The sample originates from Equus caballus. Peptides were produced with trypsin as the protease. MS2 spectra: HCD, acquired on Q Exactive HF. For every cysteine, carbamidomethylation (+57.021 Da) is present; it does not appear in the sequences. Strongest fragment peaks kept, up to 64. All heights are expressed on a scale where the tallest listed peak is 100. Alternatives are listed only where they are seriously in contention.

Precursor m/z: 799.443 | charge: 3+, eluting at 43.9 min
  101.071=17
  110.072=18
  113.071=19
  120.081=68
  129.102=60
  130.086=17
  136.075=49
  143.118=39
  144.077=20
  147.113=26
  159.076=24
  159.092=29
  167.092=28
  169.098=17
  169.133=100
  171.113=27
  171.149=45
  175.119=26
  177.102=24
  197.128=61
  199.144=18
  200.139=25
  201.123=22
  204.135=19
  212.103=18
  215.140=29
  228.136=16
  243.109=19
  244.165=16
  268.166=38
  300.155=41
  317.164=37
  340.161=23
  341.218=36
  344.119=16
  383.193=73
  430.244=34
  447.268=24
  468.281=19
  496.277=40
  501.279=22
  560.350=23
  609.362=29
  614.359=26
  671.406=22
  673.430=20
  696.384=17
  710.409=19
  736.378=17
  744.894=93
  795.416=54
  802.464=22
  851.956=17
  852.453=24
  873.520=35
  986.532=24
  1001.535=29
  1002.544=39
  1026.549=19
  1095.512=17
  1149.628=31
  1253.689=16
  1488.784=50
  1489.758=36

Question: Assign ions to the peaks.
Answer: y1 +K = 147.113, y4 +SGR = 447.268, y5 +L = 560.350, y6 +L = 673.430, y8 +AE = 873.520, y10 +FE = 1149.628, y13 +PNQ = 1488.784, y13 2+ = 744.894, y14 2+ +T = 795.416, y15 2+ +I = 851.956, y18 2+ +ADI = 1001.535, b2 +VV = 199.144, y1-H2O = 129.102, y1-NH3 = 130.086, y4-NH3 = 430.244, y13-NH3 2+ = 736.378, a2 = 171.149, int(PVA) = 268.166, int(ADI) = 300.155, int(PNQ) = 340.161, int(PVAD) = 383.193, int(PVADI) = 496.277, int(PVADII) = 609.362, Imm-Q = 101.071, Imm-F = 120.081, y15 2+ 13C = 852.453

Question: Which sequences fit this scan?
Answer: VVPVADIITPNQFEAELLSGRK
Match confidence: 0.99

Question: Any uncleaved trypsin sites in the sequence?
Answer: Count: 1. Location: after R21.